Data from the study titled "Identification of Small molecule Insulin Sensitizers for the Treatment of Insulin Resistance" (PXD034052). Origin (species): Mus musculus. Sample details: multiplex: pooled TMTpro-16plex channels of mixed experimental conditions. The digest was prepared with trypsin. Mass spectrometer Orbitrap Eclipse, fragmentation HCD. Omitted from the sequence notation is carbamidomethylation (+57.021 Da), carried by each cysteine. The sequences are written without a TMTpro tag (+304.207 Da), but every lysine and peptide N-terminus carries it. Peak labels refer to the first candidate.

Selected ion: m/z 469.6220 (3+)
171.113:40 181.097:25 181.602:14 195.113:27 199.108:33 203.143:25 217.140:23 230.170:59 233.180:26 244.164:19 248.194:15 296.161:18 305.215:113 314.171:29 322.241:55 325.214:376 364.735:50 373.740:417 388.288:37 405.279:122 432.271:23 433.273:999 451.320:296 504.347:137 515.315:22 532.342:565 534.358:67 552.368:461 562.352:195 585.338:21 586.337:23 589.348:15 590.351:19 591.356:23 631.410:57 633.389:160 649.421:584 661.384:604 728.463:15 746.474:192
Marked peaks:
mz,ion
451.320,y1 +K
552.368,y2 +T
649.421,y3 +P
325.214,y3++
746.474,y4 +P
373.740,y4++
433.273,b1 +Q
532.342,b2 +V
661.384,b3 +E
534.358,y2-H2O
631.410,y3-H2O
728.463,y4-H2O
364.735,y4-H2O++
515.315,b2-NH3
405.279,a1
504.347,a2
633.389,a3
171.113,internal-PT-CO
181.097,internal-PT-H2O
195.113,internal-PP
199.108,internal-PT
296.161,internal-PPT
305.215,intact tag
Rank 1: QVEPPTK (firm, 99%)
Mods: only the fixed ones
Formula: C51[13C]14H109N11[15N]4O18
Calculated mass: 1405.8426 Da
Explained intensity: 90%
From protein: Elongation factor 1-delta (Eef1d, P57776)
Position in protein: 137-143
Precursor neutral mass: 1405.844 Da
Stretches of unproven order: none